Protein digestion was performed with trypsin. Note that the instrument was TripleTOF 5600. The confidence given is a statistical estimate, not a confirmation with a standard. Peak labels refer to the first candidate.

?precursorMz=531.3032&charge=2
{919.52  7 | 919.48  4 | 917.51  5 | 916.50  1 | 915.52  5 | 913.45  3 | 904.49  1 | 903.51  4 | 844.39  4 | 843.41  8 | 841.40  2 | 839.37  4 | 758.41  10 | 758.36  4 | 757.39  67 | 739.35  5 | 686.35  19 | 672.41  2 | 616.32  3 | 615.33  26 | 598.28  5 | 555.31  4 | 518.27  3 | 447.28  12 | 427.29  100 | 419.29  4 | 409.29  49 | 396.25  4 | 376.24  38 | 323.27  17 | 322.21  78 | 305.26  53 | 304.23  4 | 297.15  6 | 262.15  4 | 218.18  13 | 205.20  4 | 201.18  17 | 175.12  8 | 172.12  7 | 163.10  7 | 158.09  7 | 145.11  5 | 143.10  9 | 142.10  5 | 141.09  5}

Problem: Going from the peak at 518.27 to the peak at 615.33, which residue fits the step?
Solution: Spacing 97.06 -> proline (P), residue mass 97.05.

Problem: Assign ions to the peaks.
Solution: y1 +R at 175.12 | y2 +S at 262.15 | y6 at 518.27 | y7 +P at 615.33 | y8 +A at 686.35 | b1 +(itraq8)-A at 376.24 | b2 +A at 447.28 | b5 +PGA at 672.41 | y1-NH3 at 158.09 | y7-NH3 at 598.28 | a2 at 419.29

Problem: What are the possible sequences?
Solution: (itraq8)-AAPGAAGSR, probability 99%

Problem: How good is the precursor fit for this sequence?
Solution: The calculated m/z is 531.3039, so the error is -1.3 ppm.

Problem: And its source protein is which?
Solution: Histone H1.10 (H1-10, Q92522), residues 147 to 155.

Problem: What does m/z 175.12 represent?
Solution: The peak at m/z 175.12 is the ion y1, which here means the last residue (R), charge 1+.

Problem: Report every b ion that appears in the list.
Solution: b1, b2 and b5.